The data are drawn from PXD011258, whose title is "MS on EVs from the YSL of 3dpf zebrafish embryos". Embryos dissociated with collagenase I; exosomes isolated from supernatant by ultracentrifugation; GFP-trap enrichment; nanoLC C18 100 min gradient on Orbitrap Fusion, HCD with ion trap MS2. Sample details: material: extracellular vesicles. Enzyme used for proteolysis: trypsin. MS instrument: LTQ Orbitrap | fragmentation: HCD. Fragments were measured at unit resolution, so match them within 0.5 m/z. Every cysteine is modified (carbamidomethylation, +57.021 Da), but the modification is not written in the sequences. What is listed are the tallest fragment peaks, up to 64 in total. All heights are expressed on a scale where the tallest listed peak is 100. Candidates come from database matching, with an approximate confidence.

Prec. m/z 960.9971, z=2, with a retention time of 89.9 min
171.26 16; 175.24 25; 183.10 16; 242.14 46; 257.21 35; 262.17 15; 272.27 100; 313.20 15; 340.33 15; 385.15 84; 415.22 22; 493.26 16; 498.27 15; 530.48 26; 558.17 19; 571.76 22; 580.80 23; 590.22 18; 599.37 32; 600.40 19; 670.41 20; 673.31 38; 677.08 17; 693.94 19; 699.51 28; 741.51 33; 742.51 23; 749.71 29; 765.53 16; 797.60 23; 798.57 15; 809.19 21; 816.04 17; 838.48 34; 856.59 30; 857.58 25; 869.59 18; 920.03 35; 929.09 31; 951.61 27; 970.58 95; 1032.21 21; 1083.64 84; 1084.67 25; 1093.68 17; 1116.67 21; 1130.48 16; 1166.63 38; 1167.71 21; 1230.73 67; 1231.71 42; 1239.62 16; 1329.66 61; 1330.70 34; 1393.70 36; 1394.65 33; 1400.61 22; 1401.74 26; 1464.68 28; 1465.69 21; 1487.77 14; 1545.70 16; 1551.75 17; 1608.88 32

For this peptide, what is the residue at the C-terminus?
That is arginine (R).

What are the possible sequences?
{"IGAAGSAYM(+15.99)INDAATILPR": "99%"}

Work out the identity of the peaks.
  175.24 y1
  272.27 y2
  385.15 y3
  498.27 y4
  599.37 y5
  670.41 y6
  741.51 y7
  856.59 y8
  970.58 y9
  1083.64 y10
  1230.73 y11
  1393.70 y12
  1464.68 y13
  1551.75 y14
  1608.88 y15
  171.26 b2
  242.14 b3
  313.20 b4
  838.48 b9
  951.61 b10
  673.31 b8-H2O
  1084.67 y10 iso1
  1231.71 y11 iso1
  1394.65 y12 iso1
  1465.69 y13 iso1

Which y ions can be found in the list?
y1, y2, y3, y4, y5, y6, y7, y8, y9, y10, y11, y12, y13, y14 and y15.

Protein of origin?
Vitellogenin 2 (vtg2, Q1MTC4), residues 642 to 660; number of other genes with the same peptide: 6.